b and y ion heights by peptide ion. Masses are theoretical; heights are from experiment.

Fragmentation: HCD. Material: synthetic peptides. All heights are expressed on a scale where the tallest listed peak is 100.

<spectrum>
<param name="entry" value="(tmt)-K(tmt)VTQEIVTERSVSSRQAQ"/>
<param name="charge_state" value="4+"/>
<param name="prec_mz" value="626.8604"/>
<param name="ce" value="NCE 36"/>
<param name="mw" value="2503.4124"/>
<mz>147.076 294.218 343.752 394.276 458.305 509.773 522.826 548.335 579.368 628.903 676.337 720.423 730.894 775.406 862.438 909.969</mz>
<intensity>33 33 33 33 33 33 100 33 67 50 33 17 17 17 33 17</intensity>
<ann>"y1" "b1++" "b2++" "b3++" "b4++" "y9++" "b5++" "b10+++" "b6++" "b7++" "y6" "b15+++" "y13++" "y7" "y8" "y16++"</ann>
</spectrum>

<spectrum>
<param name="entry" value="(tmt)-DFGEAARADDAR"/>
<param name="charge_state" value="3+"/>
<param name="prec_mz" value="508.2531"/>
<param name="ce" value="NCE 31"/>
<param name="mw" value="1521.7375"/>
<mz>175.119 246.156 345.197 361.183 423.215 476.210 488.756 492.266 547.247 549.287 581.788 589.781 639.302 674.820 678.330 749.367 820.404</mz>
<intensity>7 90 5 5 9 1 3 1 3 4 8 4 100 3 10 3 1</intensity>
<ann>"y1" "y2" "b1" "y3" "y8++" "y4" "b7++" "b2" "y5" "b3" "b9++" "y11++" "b10++" "b11++" "b4" "b5" "b6"</ann>
</spectrum>

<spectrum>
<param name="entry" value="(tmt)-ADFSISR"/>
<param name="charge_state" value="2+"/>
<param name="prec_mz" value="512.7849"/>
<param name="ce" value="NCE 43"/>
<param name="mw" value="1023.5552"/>
<mz>175.119 262.151 301.207 375.235 416.234 462.267 563.303 609.336 650.335 724.362 763.419</mz>
<intensity>91 16 17 7 100 10 59 83 92 11 9</intensity>
<ann>"y1" "y2" "b1" "y3" "b2" "y4" "b3" "y5" "b4" "y6" "b5"</ann>
</spectrum>

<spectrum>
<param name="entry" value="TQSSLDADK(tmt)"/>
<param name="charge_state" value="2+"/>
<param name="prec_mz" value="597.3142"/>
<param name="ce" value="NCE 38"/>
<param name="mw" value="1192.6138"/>
<mz>230.114 317.146 376.276 404.178 491.303 562.340 677.367 790.451 877.483 964.515</mz>
<intensity>100 17 79 4 43 78 97 27 29 74</intensity>
<ann>"b2" "b3" "y1" "b4" "y2" "y3" "y4" "y5" "y6" "y7"</ann>
</spectrum>

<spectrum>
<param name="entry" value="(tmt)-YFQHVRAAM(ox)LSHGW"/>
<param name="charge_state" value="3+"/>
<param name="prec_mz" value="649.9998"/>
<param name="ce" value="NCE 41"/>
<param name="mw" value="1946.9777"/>
<mz>205.097 262.119 393.234 399.178 403.213 452.748 530.798 540.302 566.317 601.835 668.361 675.353 731.895 775.411 805.419 904.488</mz>
<intensity>48 33 38 32 29 16 27 29 21 100 60 70 15 14 23 19</intensity>
<ann>"y1" "y2" "b1" "y3" "b4++" "b5++" "b6++" "b2" "b7++" "b8++" "b3" "b9++" "b10++" "b11++" "b4" "b5"</ann>
</spectrum>

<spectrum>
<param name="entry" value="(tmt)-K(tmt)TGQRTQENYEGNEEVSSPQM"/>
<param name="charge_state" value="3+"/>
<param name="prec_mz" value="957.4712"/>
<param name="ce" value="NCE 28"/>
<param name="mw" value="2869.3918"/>
<mz>278.117 375.170 462.202 549.234 565.856 587.428 694.407 751.428 897.481 925.992 983.013 1047.534 1112.056 1161.590 1205.106 1248.622</mz>
<intensity>6 100 19 5 2 2 3 5 14 66 5 8 34 48 35 70</intensity>
<ann>"y2" "y3" "y4" "y5" "b6++" "b1" "b8++" "b9++" "b11++" "b12++" "b13++" "b14++" "b15++" "b16++" "b17++" "b18++"</ann>
</spectrum>

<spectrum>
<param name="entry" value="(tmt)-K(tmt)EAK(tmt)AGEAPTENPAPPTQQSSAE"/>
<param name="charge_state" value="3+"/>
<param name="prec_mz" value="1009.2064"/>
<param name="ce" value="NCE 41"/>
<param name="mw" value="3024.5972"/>
<mz>148.060 219.098 306.130 358.739 393.162 521.220 572.886 587.428 608.405 636.916 649.279 701.437 716.471 736.956 785.482 787.508 836.006 847.379 900.527 944.432 957.549 1006.075 1041.594 1144.766 1215.803 1272.824 1401.867 1472.904</mz>
<intensity>8 11 2 2 2 3 17 16 15 12 2 97 15 74 8 6 16 4 39 52 100 13 8 6 5 3 10 8</intensity>
<ann>"y1" "y2" "y3" "b2++" "y4" "y5" "b4++" "b1" "b5++" "b6++" "y6" "b7++" "b2" "b8++" "b9++" "b3" "b10++" "y8" "b11++" "y9" "b12++" "b13++" "b14++" "b4" "b5" "b6" "b7" "b8"</ann>
</spectrum>

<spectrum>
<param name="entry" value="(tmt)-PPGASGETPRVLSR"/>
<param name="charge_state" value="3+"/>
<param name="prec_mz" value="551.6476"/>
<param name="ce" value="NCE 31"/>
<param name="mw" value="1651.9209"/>
<mz>175.119 262.151 364.232 375.235 414.756 474.303 481.297 551.304 590.320 615.333 639.366 639.854 663.860 696.388 739.912 825.430 926.478</mz>
<intensity>9 2 2 1 22 2 2 100 2 2 3 1 14 7 11 15 2</intensity>
<ann>"y1" "y2" "y6++" "y3" "y7++" "y4" "b3" "y10++" "b10++" "y12++" "b5" "b11++" "y13++" "b6" "b13++" "b7" "b8"</ann>
</spectrum>

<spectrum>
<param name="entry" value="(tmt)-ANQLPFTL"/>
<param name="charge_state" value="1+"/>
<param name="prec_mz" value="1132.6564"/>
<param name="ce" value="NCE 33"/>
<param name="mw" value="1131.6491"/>
<mz>233.150 301.207 415.250 477.271 543.309 590.355 656.393 753.446 900.514 1001.562</mz>
<intensity>1 8 17 6 100 2 88 3 8 5</intensity>
<ann>"y2" "b1" "b2" "y4" "b3" "y5" "b4" "b5" "b6" "b7"</ann>
</spectrum>